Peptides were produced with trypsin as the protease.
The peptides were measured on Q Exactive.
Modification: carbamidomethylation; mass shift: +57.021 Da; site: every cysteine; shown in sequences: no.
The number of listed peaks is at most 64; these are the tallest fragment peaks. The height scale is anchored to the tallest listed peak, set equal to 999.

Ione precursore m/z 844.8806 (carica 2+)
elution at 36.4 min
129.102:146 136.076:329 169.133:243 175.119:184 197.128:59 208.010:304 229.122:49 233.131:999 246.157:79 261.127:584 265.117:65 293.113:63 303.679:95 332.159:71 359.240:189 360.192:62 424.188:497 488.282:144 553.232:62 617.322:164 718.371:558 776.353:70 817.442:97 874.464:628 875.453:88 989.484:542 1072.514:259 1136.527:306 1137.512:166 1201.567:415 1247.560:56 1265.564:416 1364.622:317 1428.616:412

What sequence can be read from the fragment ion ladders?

Precursor m/z 844.8806, charge 2+, neutral mass 1687.747 Da.

The y ions, taken from the C-terminus, build up from water plus a proton (19.018):
y1 175.119: +156.101 = R
y2 246.157: +71.038 = A
y3 359.240: +113.083 = L/I
y4 488.282: +129.042 = E
y5 617.322: +129.040 = E
y6 718.371: +101.049 = T
y7 817.442: +99.071 = V
y8 874.464: +57.022 = G
y9 989.484: +115.020 = D
y10 1136.527: +147.043 = M(+15.99)
y11 1265.564: +129.037 = E
y12 1428.616: +163.052 = Y
From the end of the y ladder to the whole peptide (MH+): 260.14 = a gap consistent with F + L/I, or L/I + M(+15.99)

b ladder, read from the N-terminal end, beginning with a proton (1.007):
b2 261.127: +260.120 = a gap consistent with L/I + M(+15.99), or P + Y
b3 424.188: +163.061 = Y
b4 553.232: +129.044 = E

The steps fix (260.120 Da)YEM[+15.9949]DGVTEELAR, where a mass stands for residues that they leave open. L = Leu or Ile.

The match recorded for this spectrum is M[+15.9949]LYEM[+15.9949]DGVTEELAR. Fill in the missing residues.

The gap of 260.120 is M[+15.9949]L, calculated 260.119.
Its calculated mass is 1687.743 Da, and the precursor gives 1687.747.

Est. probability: 0.99
Labelled peaks:
* 175.119 = y1
* 246.157 = y2
* 359.240 = y3
* 488.282 = y4
* 617.322 = y5
* 718.371 = y6
* 817.442 = y7
* 874.464 = y8
* 989.484 = y9
* 1136.527 = y10
* 1265.564 = y11
* 1428.616 = y12
* 261.127 = b2
* 424.188 = b3
* 553.232 = b4
* 1201.567 = y11-CH4SO
* 1247.560 = y11-H2O
* 197.128 = b2-CH4SO
* 360.192 = b3-CH4SO
* 233.131 = a2
* 265.117 = YE-CO internal
* 293.113 = YE internal
* 136.076 = imm(Y)